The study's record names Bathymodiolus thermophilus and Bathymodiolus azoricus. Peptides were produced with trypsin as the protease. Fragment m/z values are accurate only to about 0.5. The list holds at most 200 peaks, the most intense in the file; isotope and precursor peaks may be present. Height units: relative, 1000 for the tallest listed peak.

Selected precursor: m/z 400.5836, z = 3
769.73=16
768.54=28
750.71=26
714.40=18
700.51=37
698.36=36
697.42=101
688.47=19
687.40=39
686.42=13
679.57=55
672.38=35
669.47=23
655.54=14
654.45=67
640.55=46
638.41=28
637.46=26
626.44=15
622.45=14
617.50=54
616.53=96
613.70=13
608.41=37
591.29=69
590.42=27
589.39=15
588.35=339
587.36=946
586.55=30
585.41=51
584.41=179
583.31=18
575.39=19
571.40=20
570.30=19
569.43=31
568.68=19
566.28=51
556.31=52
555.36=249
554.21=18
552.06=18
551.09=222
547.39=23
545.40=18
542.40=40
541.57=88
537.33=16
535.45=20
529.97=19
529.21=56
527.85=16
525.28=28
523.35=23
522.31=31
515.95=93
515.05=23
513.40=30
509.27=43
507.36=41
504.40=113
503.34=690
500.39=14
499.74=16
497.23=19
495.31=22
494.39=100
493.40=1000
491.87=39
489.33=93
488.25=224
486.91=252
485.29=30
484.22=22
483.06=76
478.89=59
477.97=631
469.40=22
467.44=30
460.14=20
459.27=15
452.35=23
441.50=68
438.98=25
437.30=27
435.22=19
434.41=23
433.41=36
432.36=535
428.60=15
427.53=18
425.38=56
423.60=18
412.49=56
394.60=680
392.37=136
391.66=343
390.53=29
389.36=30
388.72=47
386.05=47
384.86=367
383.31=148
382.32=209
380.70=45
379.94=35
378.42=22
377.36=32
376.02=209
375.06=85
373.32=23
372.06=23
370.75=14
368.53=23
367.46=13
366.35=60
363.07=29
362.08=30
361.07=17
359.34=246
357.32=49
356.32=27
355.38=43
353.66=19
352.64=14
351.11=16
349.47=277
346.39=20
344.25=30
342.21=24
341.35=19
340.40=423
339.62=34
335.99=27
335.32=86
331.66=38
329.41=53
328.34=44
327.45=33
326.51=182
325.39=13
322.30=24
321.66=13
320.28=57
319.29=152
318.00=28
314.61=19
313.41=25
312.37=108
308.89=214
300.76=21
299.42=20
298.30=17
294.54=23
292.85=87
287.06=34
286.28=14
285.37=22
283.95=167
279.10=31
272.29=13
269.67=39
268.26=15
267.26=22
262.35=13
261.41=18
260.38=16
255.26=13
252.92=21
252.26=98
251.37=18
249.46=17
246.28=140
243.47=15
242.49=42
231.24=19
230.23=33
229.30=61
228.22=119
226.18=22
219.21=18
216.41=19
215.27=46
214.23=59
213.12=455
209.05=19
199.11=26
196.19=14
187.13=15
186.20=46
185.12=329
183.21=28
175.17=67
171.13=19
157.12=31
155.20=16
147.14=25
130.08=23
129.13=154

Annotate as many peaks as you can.
147.14 y1+ +K, 319.29 y3+ +TA, 432.36 y4+ +I, 503.34 y5+ +A, 252.26 y5++, 616.53 y6+ +L, 308.89 y6++, 359.34 y7++ +T, 486.91 y10++ +PSA, 551.09 y11++ +K, 228.22 b2+ +VK, 584.41 b6+, 292.85 b6++, 697.42 b7+ +L, 349.47 b7++, 768.54 b8+ +A, 384.86 b8++, 129.13 y1-H2O+, 283.95 b6-H2O++, 340.40 b7-H2O++, 376.02 b8-H2O++, 433.41 y4+ iso1, 504.40 y5+ iso1, 585.41 b6+ iso1, 698.36 b7+ iso1, 769.73 b8+ iso1

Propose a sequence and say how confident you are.
VKPSATLAITAK [99%]

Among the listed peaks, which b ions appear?
b2, b6, b7 and b8.

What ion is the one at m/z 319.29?
Identity of m/z 319.29: y3+ - the last 3 residues (TAK), charge 1+.